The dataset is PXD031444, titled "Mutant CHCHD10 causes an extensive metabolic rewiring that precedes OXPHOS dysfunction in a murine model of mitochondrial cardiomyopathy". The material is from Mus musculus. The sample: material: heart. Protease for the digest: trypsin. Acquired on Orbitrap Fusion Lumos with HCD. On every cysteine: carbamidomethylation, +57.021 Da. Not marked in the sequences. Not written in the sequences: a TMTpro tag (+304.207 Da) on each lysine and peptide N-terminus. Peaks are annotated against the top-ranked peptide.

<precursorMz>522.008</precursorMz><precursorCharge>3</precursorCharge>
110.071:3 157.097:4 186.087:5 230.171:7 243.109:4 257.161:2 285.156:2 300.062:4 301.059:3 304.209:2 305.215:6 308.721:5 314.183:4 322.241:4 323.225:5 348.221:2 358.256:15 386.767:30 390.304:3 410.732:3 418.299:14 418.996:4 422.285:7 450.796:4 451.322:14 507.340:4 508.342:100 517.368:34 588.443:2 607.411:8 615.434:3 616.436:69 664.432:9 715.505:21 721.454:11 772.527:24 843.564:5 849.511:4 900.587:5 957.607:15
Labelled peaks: {"VG internal": 157.097, "GAG internal": 186.087, "GAGG internal": 243.109, "VGAG internal": 285.156, "y3++": 304.209, "cleaved tag": 305.215, "a1": 390.304, "b1": 418.299, "y1": 451.322, "y2": 508.342, "b2": 517.368, "a3": 588.443, "y3": 607.411, "b3": 616.436, "y4": 664.432, "b4": 715.505, "y5": 721.454, "b5": 772.527, "b6": 843.564, "y7": 849.511, "b7": 900.587, "b8": 957.607}
Leading candidate: LVVVGAGGVGK
Posterior probability: 0.99
Formula: C59[13C]14H128N14[15N]4O18; Monoisotopic mass: 1563.0005 Da; Explained intensity: 77%; Bonds covered: 10 of 10